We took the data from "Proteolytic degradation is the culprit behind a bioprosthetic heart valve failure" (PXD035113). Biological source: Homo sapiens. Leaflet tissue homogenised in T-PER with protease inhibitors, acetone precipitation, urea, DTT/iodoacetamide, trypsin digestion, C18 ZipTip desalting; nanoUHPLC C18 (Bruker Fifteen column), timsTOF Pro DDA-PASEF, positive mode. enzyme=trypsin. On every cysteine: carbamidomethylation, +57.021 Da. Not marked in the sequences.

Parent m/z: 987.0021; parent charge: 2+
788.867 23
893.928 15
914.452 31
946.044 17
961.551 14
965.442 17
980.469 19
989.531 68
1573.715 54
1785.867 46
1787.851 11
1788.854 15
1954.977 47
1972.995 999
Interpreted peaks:
mz,ion
1972.995,precursor
Candidates:
  SKESDIMTTNGVIHVVDK [uncertain, 60%]
Neutral mass: 1971.990 Da